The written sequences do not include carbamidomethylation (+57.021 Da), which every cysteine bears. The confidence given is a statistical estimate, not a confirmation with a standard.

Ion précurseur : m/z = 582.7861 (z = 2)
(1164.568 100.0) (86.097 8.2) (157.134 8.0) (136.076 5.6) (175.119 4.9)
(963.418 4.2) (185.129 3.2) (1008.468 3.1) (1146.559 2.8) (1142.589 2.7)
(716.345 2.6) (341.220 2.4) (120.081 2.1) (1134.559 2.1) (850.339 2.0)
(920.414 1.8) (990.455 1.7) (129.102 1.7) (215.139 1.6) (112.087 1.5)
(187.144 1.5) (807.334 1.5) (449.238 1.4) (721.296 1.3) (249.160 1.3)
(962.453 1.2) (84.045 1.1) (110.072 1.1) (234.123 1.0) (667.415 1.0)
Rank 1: AILESYFSGR with a sodium ion in place of a proton (+21.982 Da) (unlocalised)
Confidence in the match: 40%
Next best: anything else (60%)
Interpreted peaks: [(86.10, "imm. L/I"), (112.09, "imm. R-NH3"), (120.08, "imm. F"), (136.08, "imm. Y"), (157.13, "a2"), (175.12, "y1"), (185.13, "b2"), (449.24, "b4"), (850.34, "y7-NH3"), (963.42, "y8-NH3"), (990.46, "b9"), (1164.57, "precursor")]

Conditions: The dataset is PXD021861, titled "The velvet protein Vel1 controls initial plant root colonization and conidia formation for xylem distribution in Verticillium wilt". Sample from Verticillium dahliae JR2. Recorded for this sample: strain: JR2; material: mycelium; medium: potato dextrose medium; time: 72 h growth; extract: GFP-Trap affinity pull-down. Proteins were cut into peptides with trypsin. Measurements were performed with Q Exactive HF as the instrument. Fragments with a clear isotope pattern were recalculated as singly charged ions.